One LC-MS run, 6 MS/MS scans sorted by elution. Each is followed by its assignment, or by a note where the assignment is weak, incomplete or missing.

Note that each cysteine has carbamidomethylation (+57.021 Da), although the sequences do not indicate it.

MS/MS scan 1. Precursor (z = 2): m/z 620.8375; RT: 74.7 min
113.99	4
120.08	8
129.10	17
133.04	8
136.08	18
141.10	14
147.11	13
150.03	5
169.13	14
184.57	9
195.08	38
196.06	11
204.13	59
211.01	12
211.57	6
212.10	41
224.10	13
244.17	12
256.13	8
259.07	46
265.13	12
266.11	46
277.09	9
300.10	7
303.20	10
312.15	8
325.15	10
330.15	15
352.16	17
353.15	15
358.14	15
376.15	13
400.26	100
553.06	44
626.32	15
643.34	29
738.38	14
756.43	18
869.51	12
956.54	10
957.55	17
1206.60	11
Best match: NPASLIQDPVGK as its M+2 isotope
Certainty: very likely
Other contenders: -
Elemental formula: C54H91N15O18; Calculated monoisotopic mass: 1237.6667 Da; Bond coverage: 9 of 11; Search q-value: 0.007; Measured neutral mass: 1239.660 Da (M+2 peak)
Assigned peaks:
113.99	4	unassigned
120.08	8	unassigned
129.10	17	y1-H2O
133.04	8	unassigned
136.08	18	unassigned
141.10	14	unassigned
147.11	13	y1
150.03	5	unassigned
169.13	14	unassigned
184.57	9	unassigned
195.08	38	b2-NH3
196.06	11	unassigned
204.13	59	y2
211.01	12	unassigned
211.57	6	unassigned
212.10	41	b2
224.10	13	unassigned
244.17	12	unassigned
256.13	8	int. PAS
259.07	46	unassigned
265.13	12	b3-H2O
266.11	46	b3-NH3
277.09	9	unassigned
300.10	7	unassigned
303.20	10	y3
312.15	8	int. DPV
325.15	10	unassigned
330.15	15	unassigned
352.16	17	b4-H2O
353.15	15	b4-NH3
358.14	15	unassigned
376.15	13	unassigned
400.26	100	y4
553.06	44	unassigned
626.32	15	y6-NH3
643.34	29	y6
738.38	14	unassigned
756.43	18	y7
869.51	12	y8
956.54	10	y9
957.55	17	y9 isotope
1206.60	11	unassigned

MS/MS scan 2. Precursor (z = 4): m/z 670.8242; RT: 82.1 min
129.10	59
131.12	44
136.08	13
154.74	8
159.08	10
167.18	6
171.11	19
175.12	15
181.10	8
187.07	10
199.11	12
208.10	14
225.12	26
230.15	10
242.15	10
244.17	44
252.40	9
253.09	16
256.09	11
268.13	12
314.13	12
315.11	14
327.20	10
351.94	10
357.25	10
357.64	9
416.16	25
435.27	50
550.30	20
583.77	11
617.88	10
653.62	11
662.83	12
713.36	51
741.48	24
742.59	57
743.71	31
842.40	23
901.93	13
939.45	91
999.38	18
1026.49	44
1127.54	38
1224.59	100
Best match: LQDASAQYHDPTKPTSPEYDLFR as its M+1 isotope
Certainty: near certain
Other contenders: -
Elemental formula: C119H175N31O40; Calculated monoisotopic mass: 2678.2613 Da; Bond coverage: 11 of 22; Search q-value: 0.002; Measured neutral mass: 2679.268 Da (M+1 peak)
Assigned peaks:
129.10	59	unassigned
131.12	44	unassigned
136.08	13	immonium Y
154.74	8	unassigned
159.08	10	int. AS
167.18	6	unassigned
171.11	19	int. PT-CO
175.12	15	y1
181.10	8	int. PT-H2O
187.07	10	int. DA
199.11	12	int. PT
208.10	14	unassigned
225.12	26	b2-NH3
230.15	10	int. TK
242.15	10	b2
244.17	44	unassigned
252.40	9	unassigned
253.09	16	int. HD
256.09	11	unassigned
268.13	12	unassigned
314.13	12	int. DPT
315.11	14	unassigned
327.20	10	unassigned
351.94	10	unassigned
357.25	10	unassigned
357.64	9	unassigned
416.16	25	int. YHD
435.27	50	y3
550.30	20	y4
583.77	11	unassigned
617.88	10	unassigned
653.62	11	unassigned
662.83	12	unassigned
713.36	51	y5
741.48	24	unassigned
742.59	57	unassigned
743.71	31	unassigned
842.40	23	y6
901.93	13	y15^2
939.45	91	y7
999.38	18	unassigned
1026.49	44	y8
1127.54	38	y9
1224.59	100	y10

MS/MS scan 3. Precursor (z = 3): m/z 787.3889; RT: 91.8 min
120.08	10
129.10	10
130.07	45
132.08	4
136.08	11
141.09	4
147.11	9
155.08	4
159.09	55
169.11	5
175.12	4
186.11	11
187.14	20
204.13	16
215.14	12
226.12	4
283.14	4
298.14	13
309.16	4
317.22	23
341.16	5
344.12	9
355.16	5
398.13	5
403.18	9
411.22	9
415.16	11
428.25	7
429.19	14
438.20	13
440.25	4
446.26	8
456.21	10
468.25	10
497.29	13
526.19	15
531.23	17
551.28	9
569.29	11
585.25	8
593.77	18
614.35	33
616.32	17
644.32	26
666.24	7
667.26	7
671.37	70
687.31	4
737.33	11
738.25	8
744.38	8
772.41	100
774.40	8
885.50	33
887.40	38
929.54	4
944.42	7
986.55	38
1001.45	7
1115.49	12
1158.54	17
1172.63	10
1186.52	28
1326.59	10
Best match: MRDQIQN(deam)GGNAWTITGPAELGK as its M+2 isotope
Certainty: very likely
Other contenders: -
Elemental formula: C100H160N30O34S; Calculated monoisotopic mass: 2357.1434 Da; Bond coverage: 17 of 21; Measured neutral mass: 2359.145 Da (M+2 peak)
Assigned peaks:
120.08	10	unassigned
129.10	10	y1-H2O
130.07	45	unassigned
132.08	4	unassigned
136.08	11	unassigned
141.09	4	unassigned
147.11	9	y1
155.08	4	int. GP
159.09	55	immonium W
169.11	5	unassigned
175.12	4	unassigned
186.11	11	unassigned
187.14	20	unassigned
204.13	16	y2
215.14	12	int. TI
226.12	4	int. GPA
283.14	4	unassigned
298.14	13	int. PAE
309.16	4	unassigned
317.22	23	y3
341.16	5	unassigned
344.12	9	int. N(deam)GGN
355.16	5	int. GPAE
398.13	5	unassigned
403.18	9	b3
411.22	9	int. PAEL
415.16	11	unassigned
428.25	7	y4-H2O
429.19	14	int. GNAW
438.20	13	unassigned
440.25	4	unassigned
446.26	8	y4
456.21	10	unassigned
468.25	10	int. PAELG
497.29	13	unassigned
526.19	15	unassigned
531.23	17	b4
551.28	9	unassigned
569.29	11	unassigned
585.25	8	b11-NH3^2
593.77	18	b11^2
614.35	33	y6
616.32	17	a5
644.32	26	b5
666.24	7	unassigned
667.26	7	unassigned
671.37	70	y7
687.31	4	unassigned
737.33	11	b13^2
738.25	8	unassigned
744.38	8	unassigned
772.41	100	y8
774.40	8	unassigned
885.50	33	y9
887.40	38	b7
929.54	4	unassigned
944.42	7	b8
986.55	38	y10
1001.45	7	b9
1115.49	12	b10
1158.54	17	unassigned
1172.63	10	y11
1186.52	28	b11
1326.59	10	unassigned

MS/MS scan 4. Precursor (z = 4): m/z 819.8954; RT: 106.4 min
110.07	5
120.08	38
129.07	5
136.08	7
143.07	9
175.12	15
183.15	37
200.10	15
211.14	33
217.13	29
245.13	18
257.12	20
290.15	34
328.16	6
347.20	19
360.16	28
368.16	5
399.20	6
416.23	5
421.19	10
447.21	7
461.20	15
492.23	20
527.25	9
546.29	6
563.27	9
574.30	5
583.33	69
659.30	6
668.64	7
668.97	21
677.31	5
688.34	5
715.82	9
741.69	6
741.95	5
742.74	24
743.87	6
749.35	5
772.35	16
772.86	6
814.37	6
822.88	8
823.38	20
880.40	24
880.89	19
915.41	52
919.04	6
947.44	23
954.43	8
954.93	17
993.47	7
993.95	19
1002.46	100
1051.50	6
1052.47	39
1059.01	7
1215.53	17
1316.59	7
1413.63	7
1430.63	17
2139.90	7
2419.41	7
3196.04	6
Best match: AAFMAAQGAQPLIPFDTLNTYHGCDHVATR as its M+3 isotope
Certainty: near certain
Other contenders: -
Elemental formula: C144H217N41O43S2; Calculated monoisotopic mass: 3272.5495 Da; Bond coverage: 18 of 29; Measured neutral mass: 3275.552 Da (M+3 peak)
Assigned peaks:
110.07	5	immonium H
120.08	38	immonium F
129.07	5	int. GA
136.08	7	immonium Y
143.07	9	unassigned
175.12	15	y1
183.15	37	int. PL-CO
200.10	15	int. AQ
211.14	33	int. PL
217.13	29	int. PF-CO
245.13	18	int. PF
257.12	20	int. AQG
290.15	34	b3
328.16	6	int. AAQG
347.20	19	y3
360.16	28	int. PFD
368.16	5	unassigned
399.20	6	unassigned
416.23	5	unassigned
421.19	10	b4
447.21	7	unassigned
461.20	15	int. PFDT
492.23	20	b5
527.25	9	unassigned
546.29	6	unassigned
563.27	9	b6
574.30	5	unassigned
583.33	69	y5
659.30	6	unassigned
668.64	7	y17^3
668.97	21	y17^3 isotope
677.31	5	unassigned
688.34	5	unassigned
715.82	9	y12^2
741.69	6	unassigned
741.95	5	unassigned
742.74	24	unassigned
743.87	6	unassigned
749.35	5	unassigned
772.35	16	y13^2
772.86	6	unassigned
814.37	6	y14-NH3^2
822.88	8	y14^2
823.38	20	y14^2 isotope
880.40	24	y15^2
880.89	19	unassigned
915.41	52	y8
919.04	6	unassigned
947.44	23	b10
954.43	8	unassigned
954.93	17	unassigned
993.47	7	y17-H2O^2
993.95	19	y17-NH3^2
1002.46	100	y17^2
1051.50	6	unassigned
1052.47	39	y9
1059.01	7	y18^2
1215.53	17	y10
1316.59	7	y11
1413.63	7	unassigned
1430.63	17	y12
2139.90	7	unassigned
2419.41	7	unassigned
3196.04	6	unassigned

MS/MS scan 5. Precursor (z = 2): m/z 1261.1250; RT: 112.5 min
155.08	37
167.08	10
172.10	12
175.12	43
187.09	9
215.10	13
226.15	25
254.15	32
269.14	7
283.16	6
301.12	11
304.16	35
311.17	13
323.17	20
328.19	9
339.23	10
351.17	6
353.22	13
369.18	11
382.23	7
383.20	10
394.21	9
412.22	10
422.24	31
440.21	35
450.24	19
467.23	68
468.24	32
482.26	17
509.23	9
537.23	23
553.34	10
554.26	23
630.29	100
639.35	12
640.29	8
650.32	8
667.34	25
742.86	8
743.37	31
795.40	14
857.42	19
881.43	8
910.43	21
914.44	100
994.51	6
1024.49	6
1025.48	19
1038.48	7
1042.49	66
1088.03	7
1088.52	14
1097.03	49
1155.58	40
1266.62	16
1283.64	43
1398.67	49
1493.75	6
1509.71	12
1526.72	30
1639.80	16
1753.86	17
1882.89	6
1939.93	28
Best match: VDLPGVGENLQDQLQGNIYYER as its M+1 isotope
Certainty: near certain
Other contenders: -
Elemental formula: C110H170N30O38; Calculated monoisotopic mass: 2519.2292 Da; Bond coverage: 19 of 21; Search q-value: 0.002; Measured neutral mass: 2520.235 Da (M+1 peak)
Assigned peaks:
155.08	37	int. PG
167.08	10	unassigned
172.10	12	unassigned
175.12	43	y1
187.09	9	unassigned
215.10	13	b2
226.15	25	unassigned
254.15	32	int. PGV
269.14	7	unassigned
283.16	6	unassigned
301.12	11	unassigned
304.16	35	y2
311.17	13	int. PGVG
323.17	20	unassigned
328.19	9	b3
339.23	10	unassigned
351.17	6	unassigned
353.22	13	unassigned
369.18	11	unassigned
382.23	7	unassigned
383.20	10	unassigned
394.21	9	unassigned
412.22	10	unassigned
422.24	31	unassigned
440.21	35	int. IYY
450.24	19	unassigned
467.23	68	y3
468.24	32	unassigned
482.26	17	b5
509.23	9	unassigned
537.23	23	unassigned
553.34	10	unassigned
554.26	23	int. NIYY
630.29	100	y4
639.35	12	unassigned
640.29	8	unassigned
650.32	8	unassigned
667.34	25	unassigned
742.86	8	unassigned
743.37	31	y5
795.40	14	unassigned
857.42	19	y6
881.43	8	b9
910.43	21	unassigned
914.44	100	y7
994.51	6	b10
1024.49	6	y8-H2O
1025.48	19	y8-NH3
1038.48	7	unassigned
1042.49	66	y8
1088.03	7	y19-H2O^2
1088.52	14	y19-NH3^2
1097.03	49	y19^2
1155.58	40	y9
1266.62	16	y10-NH3
1283.64	43	y10
1398.67	49	y11
1493.75	6	unassigned
1509.71	12	y12-NH3
1526.72	30	y12
1639.80	16	y13
1753.86	17	y14
1882.89	6	y15
1939.93	28	y16

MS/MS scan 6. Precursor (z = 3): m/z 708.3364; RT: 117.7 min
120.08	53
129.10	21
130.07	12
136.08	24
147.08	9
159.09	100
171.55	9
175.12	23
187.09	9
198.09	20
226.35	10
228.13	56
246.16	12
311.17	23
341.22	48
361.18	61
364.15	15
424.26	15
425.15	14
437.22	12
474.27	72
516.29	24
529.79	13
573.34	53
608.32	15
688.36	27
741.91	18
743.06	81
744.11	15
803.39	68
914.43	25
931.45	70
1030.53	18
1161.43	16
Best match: FDWN(deam)TWQLVQDDVLGER as its M+1 isotope
Certainty: toss-up
Other contenders: FDWNTWQ(deam)LVQDDVLGER as its M+1 isotope [long shot]; FDWNTWQLVQDDVLGER as its M+2 isotope [long shot]
Measured neutral mass: 2121.987 Da (M+1 peak)
Assigned peaks, assuming the first:
120.08	53	immonium F
129.10	21	unassigned
130.07	12	unassigned
136.08	24	unassigned
147.08	9	unassigned
159.09	100	immonium W
171.55	9	unassigned
175.12	23	y1
187.09	9	unassigned
198.09	20	unassigned
226.35	10	unassigned
228.13	56	int. VQ
246.16	12	unassigned
311.17	23	unassigned
341.22	48	int. QLV
361.18	61	y3
364.15	15	unassigned
424.26	15	unassigned
425.15	14	unassigned
437.22	12	unassigned
474.27	72	y4
516.29	24	unassigned
529.79	13	unassigned
573.34	53	y5
608.32	15	unassigned
688.36	27	y6
741.91	18	unassigned
743.06	81	unassigned
744.11	15	unassigned
803.39	68	y7
914.43	25	y8-NH3
931.45	70	y8
1030.53	18	y9
1161.43	16	unassigned

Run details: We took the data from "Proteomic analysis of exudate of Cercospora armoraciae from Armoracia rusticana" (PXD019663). The biological source of the sample is Cercospora armoraciae. The sample: material: hyphal exudate droplets; medium: potato dextrose agar; time: 20 days growth. Protease: trypsin. Tandem mass spectra were obtained on Orbitrap Fusion Lumos.